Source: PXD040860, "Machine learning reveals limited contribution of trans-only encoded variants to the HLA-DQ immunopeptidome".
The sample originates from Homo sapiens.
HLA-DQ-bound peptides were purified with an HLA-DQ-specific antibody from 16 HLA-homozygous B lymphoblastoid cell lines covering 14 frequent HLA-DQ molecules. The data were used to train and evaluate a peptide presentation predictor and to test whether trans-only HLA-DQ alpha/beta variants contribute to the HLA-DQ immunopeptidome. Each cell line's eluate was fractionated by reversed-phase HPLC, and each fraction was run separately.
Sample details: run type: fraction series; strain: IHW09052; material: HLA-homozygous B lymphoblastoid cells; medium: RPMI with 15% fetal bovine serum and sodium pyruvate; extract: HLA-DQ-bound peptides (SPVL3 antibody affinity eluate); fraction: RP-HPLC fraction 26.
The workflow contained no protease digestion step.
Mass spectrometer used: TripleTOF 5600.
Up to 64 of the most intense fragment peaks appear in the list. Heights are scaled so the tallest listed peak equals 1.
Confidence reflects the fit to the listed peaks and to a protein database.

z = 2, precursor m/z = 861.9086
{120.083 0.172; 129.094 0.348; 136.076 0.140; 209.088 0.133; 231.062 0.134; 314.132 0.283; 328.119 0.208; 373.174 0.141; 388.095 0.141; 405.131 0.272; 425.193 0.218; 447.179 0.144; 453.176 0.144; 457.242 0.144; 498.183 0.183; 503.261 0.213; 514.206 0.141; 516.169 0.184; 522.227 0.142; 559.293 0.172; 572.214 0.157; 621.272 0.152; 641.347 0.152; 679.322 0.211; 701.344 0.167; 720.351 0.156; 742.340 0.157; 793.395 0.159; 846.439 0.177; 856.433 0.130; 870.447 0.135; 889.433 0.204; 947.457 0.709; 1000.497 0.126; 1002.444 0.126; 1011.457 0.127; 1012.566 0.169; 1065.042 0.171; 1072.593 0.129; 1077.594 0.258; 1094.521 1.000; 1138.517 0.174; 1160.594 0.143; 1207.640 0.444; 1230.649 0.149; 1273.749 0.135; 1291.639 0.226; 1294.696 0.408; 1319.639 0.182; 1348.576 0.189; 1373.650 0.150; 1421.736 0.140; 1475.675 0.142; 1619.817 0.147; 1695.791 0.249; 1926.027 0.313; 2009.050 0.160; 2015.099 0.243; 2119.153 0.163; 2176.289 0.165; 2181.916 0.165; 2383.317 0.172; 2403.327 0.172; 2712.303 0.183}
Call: DPDTSLFINVCRDID (confidence 99%)
Formula: C73H115N19O27S | Theoretical neutral mass: 1721.7931 Da | Share of listed intensity explained: 28% | Bond coverage: 8 of 14 | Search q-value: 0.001 | Species: Homo sapiens | Precursor neutral mass: 1721.803 Da | Stretches of unproven order: D1-D3, C11-D15
Fragment annotation: {"120.08": "Imm-F", "328.12": "b_3", "498.18": "b_5-H2O", "621.27": "y_5", "720.35": "y_6", "889.43": "b_8", "947.46": "y_8", "1094.52": "y_9", "1207.64": "y_10", "1294.70": "y_11"}